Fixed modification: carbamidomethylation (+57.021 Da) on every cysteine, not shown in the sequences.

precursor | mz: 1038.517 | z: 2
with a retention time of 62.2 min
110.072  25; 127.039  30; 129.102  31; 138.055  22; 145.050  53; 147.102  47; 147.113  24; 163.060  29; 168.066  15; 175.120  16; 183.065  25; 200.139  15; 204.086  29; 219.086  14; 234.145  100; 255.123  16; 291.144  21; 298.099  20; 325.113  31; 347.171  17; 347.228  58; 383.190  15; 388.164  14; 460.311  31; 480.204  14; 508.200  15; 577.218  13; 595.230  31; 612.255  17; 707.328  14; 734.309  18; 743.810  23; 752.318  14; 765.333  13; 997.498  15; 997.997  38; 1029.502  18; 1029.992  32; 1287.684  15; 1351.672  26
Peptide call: QVCHSLGGGTGSGM[+15.9949]GTLLISK
How sure: fairly high, 90%
Calculated monoisotopic mass: 2075.0140 Da | Bond coverage: 7 of 20 | Species: Chlamydomonas reinhardtii | Specificity: one end was not made by the enzyme | Order not fixed by the main ion series: Q1-C3, H4-S5, L6-T16
Annotated peaks: y1 (147.113), y2 (234.145), y3 (347.228), y4 (460.311), b3 (388.164), b5 (612.255), b16++ (752.318), y1-H2O (129.102), y15-CH4SO (1287.684), b4-NH3 (508.200), b5-NH3 (595.230), b6-H2O (707.328), b7-NH3 (765.333), b16-NH3++ (743.810), a2 (200.139), precursor-H2O++ (1029.502), precursor-NH3++ (1029.992), H immonium (110.072)

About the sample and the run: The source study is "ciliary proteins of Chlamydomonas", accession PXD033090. Taxon: Chlamydomonas reinhardtii. Experimental condition: strain: 21gr (CC-1690, mt+); genotype: wild type; material: cilia. The proteins had been digested by trypsin. MS/MS on Q Exactive HF, fragmentation by HCD.